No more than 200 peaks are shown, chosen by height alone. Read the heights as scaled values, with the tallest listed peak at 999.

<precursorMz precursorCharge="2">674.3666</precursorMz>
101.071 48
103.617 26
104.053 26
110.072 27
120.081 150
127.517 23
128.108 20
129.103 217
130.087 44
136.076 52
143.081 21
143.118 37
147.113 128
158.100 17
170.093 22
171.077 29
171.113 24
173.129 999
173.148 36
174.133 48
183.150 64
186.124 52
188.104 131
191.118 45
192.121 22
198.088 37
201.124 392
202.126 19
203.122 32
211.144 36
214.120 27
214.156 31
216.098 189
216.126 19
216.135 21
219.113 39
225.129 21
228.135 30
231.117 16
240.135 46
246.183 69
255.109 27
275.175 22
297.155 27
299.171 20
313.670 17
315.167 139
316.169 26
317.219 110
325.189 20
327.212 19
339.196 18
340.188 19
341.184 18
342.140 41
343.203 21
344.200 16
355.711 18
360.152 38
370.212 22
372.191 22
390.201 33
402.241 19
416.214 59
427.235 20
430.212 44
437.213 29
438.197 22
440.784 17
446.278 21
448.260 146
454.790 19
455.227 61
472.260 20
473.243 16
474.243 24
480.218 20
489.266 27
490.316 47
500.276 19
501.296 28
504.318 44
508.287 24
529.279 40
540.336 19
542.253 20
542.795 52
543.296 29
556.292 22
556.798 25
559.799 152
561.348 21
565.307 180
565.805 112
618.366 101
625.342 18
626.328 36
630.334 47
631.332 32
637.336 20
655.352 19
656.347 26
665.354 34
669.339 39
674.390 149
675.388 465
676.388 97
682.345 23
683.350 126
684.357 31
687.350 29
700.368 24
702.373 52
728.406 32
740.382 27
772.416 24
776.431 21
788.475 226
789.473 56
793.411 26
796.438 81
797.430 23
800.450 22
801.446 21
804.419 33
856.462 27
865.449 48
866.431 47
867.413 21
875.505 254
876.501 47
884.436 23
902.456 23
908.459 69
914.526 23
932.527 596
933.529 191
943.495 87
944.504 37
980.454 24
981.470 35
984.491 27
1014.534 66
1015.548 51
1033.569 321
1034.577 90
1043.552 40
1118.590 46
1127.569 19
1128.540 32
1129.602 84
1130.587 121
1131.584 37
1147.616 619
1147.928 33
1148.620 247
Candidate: TVNTGSLGGIMAVK (0.90)
Chemical formula: C57H102N16O19S
Intensity explained: 60%
Backbone bonds with an ion: 11 of 13
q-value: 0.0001
Protein: Molybdenum cofactor biosynthesis protein:MoeA N-terminal region, domain I and II:MoeA C-terminal, domain IV (MMP0545, Q6LZS8)
Protein positions: 422-435
Species: Methanococcus maripaludis
Neutral mass: 1346.719 Da
Residues whose order the peaks leave open: T1-V2, L7-G8
Fragment annotation:
104.053 M immonium
129.103 y1-18
130.087 y1-17
143.118 int(LG-28)
147.113 y1
171.113 int(LG)
173.129 a2
174.133 a2+i
186.124 int(VN-28)
188.104 int(NT-28)
198.088 int(NT-18)
201.124 b2
202.126 b2+i
214.120 int(VN)
216.098 int(NT)
228.135 int(LGG)
246.183 y2
297.155 b3-18
315.167 b3
316.169 int(IMA)
317.219 y3
360.152 int(NTGS)
372.191 int(VNTG)
416.214 b4
448.260 y4
455.227 b5-18
508.287 y11-18^2
542.253 b6-18
561.348 y5
565.307 y12-18^2
565.805 y12-18^2+i
618.366 y6
788.475 y8
789.473 y8+i
875.505 y9
876.501 y9+i
932.527 y10
933.529 y10+i
1033.569 y11
1034.577 y11+i
1129.602 y12-18
1130.587 y12-17
1131.584 y12-17+i
1147.616 y12
1148.620 y12+i

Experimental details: The study covers Nitratidesulfovibrio vulgaris str. Hildenborough and Methanococcus maripaludis S2. Sample conditions: treatment: monoculture; material: whole cells; medium: CCMA medium, anaerobic, 37 °C; time: stationary phase. Enzyme: trypsin. Peptides were fragmented with HCD and the spectra were recorded on Orbitrap Exploris 480.